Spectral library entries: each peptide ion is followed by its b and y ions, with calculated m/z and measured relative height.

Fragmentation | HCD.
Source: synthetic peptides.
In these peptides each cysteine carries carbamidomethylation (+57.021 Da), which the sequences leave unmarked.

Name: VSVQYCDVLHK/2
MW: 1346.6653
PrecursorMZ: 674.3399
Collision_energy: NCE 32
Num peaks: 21
147.11 13 y1
187.11 50 b2
284.17 55 y2
286.18 4 b3
386.19 3 y6^2
397.26 26 y3
414.23 8 b4
467.73 5 y7^2
496.32 17 y4
531.76 14 y8^2
577.30 2 b5
581.29 14 y9^2
611.35 16 y5
624.81 12 y10^2
771.38 46 y6
852.36 2 b7
934.45 100 y7
1062.50 37 y8
1161.57 15 y9
1201.57 1 b10
1248.60 11 y10

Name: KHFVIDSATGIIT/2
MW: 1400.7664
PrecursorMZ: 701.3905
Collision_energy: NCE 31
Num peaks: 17
120.07 18 y1
233.15 63 y2
266.16 7 b2
413.23 4 b3
449.74 4 b8^2
500.27 9 b9^2
512.30 11 b4
528.78 61 b10^2
585.32 46 b11^2
625.38 15 b5
641.86 9 b12^2
740.41 10 b6
827.44 7 b7
898.48 12 b8
999.53 15 b9
1056.55 100 b10
1169.63 99 b11

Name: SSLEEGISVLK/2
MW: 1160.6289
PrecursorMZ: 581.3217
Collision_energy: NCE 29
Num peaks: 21
147.11 16 y1
175.07 23 b2
260.20 42 y2
288.16 9 b3
359.27 8 y3
417.20 9 b4
437.75 1 y8^2
446.30 23 y4
494.29 20 y9^2
537.81 2 y10^2
546.24 3 b5
559.38 7 y5
603.26 3 b6
616.40 48 y6
716.35 2 b7
745.45 80 y7
803.38 2 b8
874.49 100 y8
902.45 2 b9
987.57 34 y9
1074.60 3 y10

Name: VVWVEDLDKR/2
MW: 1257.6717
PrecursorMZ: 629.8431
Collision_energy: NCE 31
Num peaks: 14
175.12 30 y1
199.14 27 b2
303.21 66 y2
385.22 30 b3
418.24 3 y3
437.74 5 y7^2
484.29 3 b4
530.77 82 y8^2
531.32 10 y4
580.31 17 y9^2
646.35 23 y5
775.39 100 y6
874.46 83 y7
1060.54 100 y8

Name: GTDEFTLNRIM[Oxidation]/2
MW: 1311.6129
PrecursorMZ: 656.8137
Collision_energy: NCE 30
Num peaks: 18
159.08 11 b2
166.05 25 y1
274.10 18 b3
279.14 17 y2
403.15 21 b4
435.24 17 y3
455.74 3 y7^2
517.75 1 b9^2
549.28 54 y4
550.21 4 b5
651.26 3 b6
662.37 55 y5
763.41 100 y6
910.48 52 y7
1034.49 13 b9
1039.52 10 y8
1147.57 5 b10
1154.55 9 y9

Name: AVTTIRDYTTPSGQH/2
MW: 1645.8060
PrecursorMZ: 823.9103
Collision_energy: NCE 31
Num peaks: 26
156.08 100 y1
171.11 6 b2
272.16 2 b3
284.14 4 y2
341.16 12 y3
428.19 6 y4
525.24 61 y5
626.29 10 y6
642.39 6 b6
688.33 3 y12^2
727.34 5 y7
738.86 13 y13^2
757.42 8 b7
788.39 2 y14^2
890.40 5 y8
920.48 5 b8
1005.43 2 y9
1021.53 10 b9
1122.58 46 b10
1161.53 3 y10
1274.61 2 y11
1306.66 8 b12
1363.69 13 b13
1375.66 2 y12
1476.71 3 y13
1491.74 41 b14

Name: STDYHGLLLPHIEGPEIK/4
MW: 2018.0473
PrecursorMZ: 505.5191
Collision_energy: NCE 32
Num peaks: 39
147.11 54 y1
189.09 43 b2
260.20 79 y2
302.62 1 b5^2
304.11 2 b3
308.17 3 y8^3
389.24 1 y3
393.22 3 y7^2
461.75 26 y8^2
486.29 8 y4
510.28 100 y9^2
511.93 1 b14^3
518.30 62 y14^3
543.31 37 y5
566.82 13 y10^2
572.65 27 y15^3
604.24 1 b5
611.00 79 y16^3
617.81 5 b11^2
623.36 10 y11^2
644.68 47 y17^3
661.26 3 b6
672.36 61 y6
674.36 7 b12^2
679.91 6 y12^2
708.42 39 y13^2
738.88 2 b13^2
767.39 10 b14^2
774.34 5 b7
776.95 19 y14^2
785.44 60 y7
858.48 2 y15^2
880.44 2 b16^2
887.43 7 b8
922.50 22 y8
1000.51 7 b9
1019.55 50 y9
1132.64 4 y10
1245.72 3 y11

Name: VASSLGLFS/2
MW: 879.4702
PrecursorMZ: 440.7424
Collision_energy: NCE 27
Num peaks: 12
106.05 33 y1
171.11 39 b2
253.12 32 y2
258.14 5 b3
345.18 2 b4
423.22 5 y4
458.26 14 b5
515.28 2 b6
623.34 8 y6
628.37 28 b7
710.37 100 y7
775.43 22 b8

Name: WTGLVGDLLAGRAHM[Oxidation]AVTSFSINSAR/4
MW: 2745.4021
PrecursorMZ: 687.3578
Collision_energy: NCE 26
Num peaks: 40
175.12 16 y1
246.16 2 y2
288.13 57 b2
324.18 2 y6^2
333.19 8 y3
345.16 6 b3
397.71 6 y7^2
447.23 45 y4
458.24 10 b4
491.75 4 y9^2
541.29 6 y10^2
555.28 6 y15^3
555.96 6 b16^3
557.31 8 b5
560.32 29 y5
588.98 4 b17^3
597.97 4 y17^3
614.33 4 b6
647.35 65 y6
673.36 10 y19^3
711.70 4 y20^3
718.85 6 y13^2
730.71 25 y21^3
763.73 41 y22^3
794.42 29 y7
801.43 12 y23^3
820.43 100 y24^3
834.43 4 b24^3
854.11 43 y25^3
860.93 22 y16^2
881.45 37 y8
882.96 10 b17^2
896.45 45 y17^2
952.99 22 y18^2
982.50 69 y9
1009.53 6 y19^2
1081.56 14 y10
1094.05 6 b21^2
1095.56 20 y21^2
1152.60 8 y11

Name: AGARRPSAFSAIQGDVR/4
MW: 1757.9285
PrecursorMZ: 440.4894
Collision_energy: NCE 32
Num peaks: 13
129.07 1 b2
175.12 13 y1
274.19 58 y2
287.65 2 y5^2
384.22 2 b8^2
389.21 4 y3
446.24 25 y4
457.75 4 b9^2
501.27 31 b10^2
536.79 100 b11^2
574.29 34 y5
593.33 25 b12^2
1072.56 1 b11

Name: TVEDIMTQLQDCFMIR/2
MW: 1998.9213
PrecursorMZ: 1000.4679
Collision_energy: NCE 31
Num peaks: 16
175.12 29 y1
201.12 68 b2
288.20 7 y2
330.17 26 b3
419.24 17 y3
445.19 68 b4
558.28 22 b5
566.31 7 y4
726.34 44 y5
841.37 41 y6
969.43 66 y7
1082.51 80 y8
1210.57 44 y9
1311.62 100 y10
1442.66 64 y11
1555.74 7 y12

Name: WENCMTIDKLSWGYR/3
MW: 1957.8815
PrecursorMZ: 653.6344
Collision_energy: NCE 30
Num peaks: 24
175.12 9 y1
316.13 22 b2
338.18 2 y2
391.20 1 y6^2
395.20 21 y3
430.17 2 b3
455.25 12 y7^2
512.76 10 y8^2
569.31 6 y9^2
581.28 25 y4
590.20 1 b4
619.83 19 y10^2
668.32 68 y5
685.35 17 y11^2
765.37 31 y12^2
781.40 44 y6
822.39 100 y13^2
886.91 76 y14^2
892.89 2 b14^2
909.49 20 y7
1024.52 34 y8
1137.61 12 y9
1238.65 16 y10
1369.69 6 y11

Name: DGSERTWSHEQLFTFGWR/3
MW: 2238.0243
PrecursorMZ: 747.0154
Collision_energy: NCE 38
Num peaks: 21
175.12 65 y1
418.22 19 y3
528.73 29 b9^2
545.23 7 b5
565.29 33 y4
593.25 53 b10^2
646.28 15 b6
657.28 51 b11^2
660.83 7 y10^2
666.34 53 y5
713.82 6 b12^2
787.36 7 b13^2
813.40 100 y6
832.36 26 b7
919.39 93 b8
926.49 59 y7
1054.55 55 y8
1056.45 18 b9
1183.59 38 y9
1185.49 13 b10
1320.65 6 y10

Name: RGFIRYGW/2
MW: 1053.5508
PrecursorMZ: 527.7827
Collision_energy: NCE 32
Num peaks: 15
205.10 95 y1
214.13 5 b2
262.12 69 y2
315.70 68 b5^2
361.20 16 b3
397.23 13 b6^2
425.18 12 y3
425.74 21 b7^2
474.28 37 b4
581.28 14 y4
630.38 5 b5
694.37 22 y5
841.44 30 y6
850.47 38 b7
898.46 100 y7